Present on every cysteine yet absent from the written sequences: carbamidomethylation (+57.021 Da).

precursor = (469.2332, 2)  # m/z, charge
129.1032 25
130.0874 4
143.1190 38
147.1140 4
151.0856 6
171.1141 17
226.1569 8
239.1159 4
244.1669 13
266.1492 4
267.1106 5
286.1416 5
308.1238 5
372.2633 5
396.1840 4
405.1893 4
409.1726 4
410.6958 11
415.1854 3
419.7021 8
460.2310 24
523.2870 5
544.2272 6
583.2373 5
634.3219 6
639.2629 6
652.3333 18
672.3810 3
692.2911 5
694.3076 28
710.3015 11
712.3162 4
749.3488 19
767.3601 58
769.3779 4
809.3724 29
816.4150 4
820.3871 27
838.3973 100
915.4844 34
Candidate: VADEEKPK with a sodium ion in place of a proton (+21.982 Da) (unlocalised) [good]
Fragment assignments: 147.11 -> y1; 244.17 -> y2; 372.26 -> y3; 523.29 -> y4; 652.33 -> y5; 767.36 -> y6; 838.40 -> y7; 419.70 -> y7 2+; 171.11 -> b2; 286.14 -> b3; 415.19 -> b4; 694.31 -> b6; 396.18 -> b7 2+; 129.10 -> y1-H2O; 130.09 -> y1-NH3; 226.16 -> y2-H2O; 634.32 -> y5-H2O; 749.35 -> y6-H2O; 820.39 -> y7-H2O; 410.70 -> y7-H2O 2+; 143.12 -> a2; 460.23 -> prec-H2O 2+; 409.17 -> internal EE[Cation:Na]K

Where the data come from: Enzymatic digestion was performed using trypsin. Spectra from Orbitrap Exploris 480, fragmentation method HCD.